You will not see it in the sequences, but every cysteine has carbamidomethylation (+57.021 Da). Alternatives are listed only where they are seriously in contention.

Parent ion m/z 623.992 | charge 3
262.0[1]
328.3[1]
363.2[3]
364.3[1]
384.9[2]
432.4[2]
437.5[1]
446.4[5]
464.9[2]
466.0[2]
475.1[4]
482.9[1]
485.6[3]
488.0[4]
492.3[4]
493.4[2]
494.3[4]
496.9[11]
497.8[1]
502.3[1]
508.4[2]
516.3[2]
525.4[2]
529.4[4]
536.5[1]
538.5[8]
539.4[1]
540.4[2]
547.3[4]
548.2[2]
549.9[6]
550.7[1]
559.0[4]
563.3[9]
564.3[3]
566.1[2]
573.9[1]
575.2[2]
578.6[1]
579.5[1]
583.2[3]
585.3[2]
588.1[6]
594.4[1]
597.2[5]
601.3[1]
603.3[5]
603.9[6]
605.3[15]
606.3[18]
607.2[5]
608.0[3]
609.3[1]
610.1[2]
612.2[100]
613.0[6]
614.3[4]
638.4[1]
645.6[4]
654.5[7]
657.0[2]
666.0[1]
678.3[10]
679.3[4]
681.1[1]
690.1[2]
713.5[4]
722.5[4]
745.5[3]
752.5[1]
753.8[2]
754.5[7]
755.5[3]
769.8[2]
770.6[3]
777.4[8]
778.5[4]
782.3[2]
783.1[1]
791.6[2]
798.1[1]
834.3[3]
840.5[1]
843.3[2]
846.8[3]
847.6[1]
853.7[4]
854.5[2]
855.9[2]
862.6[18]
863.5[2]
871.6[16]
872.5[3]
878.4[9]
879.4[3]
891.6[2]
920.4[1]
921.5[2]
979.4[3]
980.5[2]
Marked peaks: y3 +TSR = 363.2, y4 +E = 492.3, y5 +A = 563.3, y6 +D = 678.3, y7 +V = 777.4, y8 +T = 878.4, y9 +T = 979.4, y13²⁺ = 722.5, y16²⁺ +GQI = 871.6, b8 = 891.6, b8²⁺ = 446.4, b9²⁺ +T = 496.9, b10²⁺ +T = 547.3, y16-H2O²⁺ = 862.6, b10-H2O²⁺ = 538.5, y5 M+1 = 564.3, y6 M+1 = 679.3, y7 M+1 = 778.5, y8 M+1 = 879.4, y9 M+1 = 980.5
Ranking:
#1 KGQIIVDHTTVDAETSR (confidence 99%)
PTMs: none
Explained intensity: 28%
Cleavages seen: 9 of 16
From protein: Dehydrogenase-like protein (Tb03.27F10.410, Q57WY0)
Protein positions: 105-121
Organism: Trypanosoma brucei
Neutral mass: 1868.954 Da

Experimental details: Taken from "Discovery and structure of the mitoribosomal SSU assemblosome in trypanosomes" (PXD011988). The sample comes from Trypanosoma brucei brucei TREU927. The sample: strain: TREU927; material: affinity-purified mitoribosomal small subunit assembly intermediate. Peptides were produced with trypsin as the protease. The instrument in this experiment was LTQ Orbitrap Elite. Fragment m/z values are accurate only to about 0.5.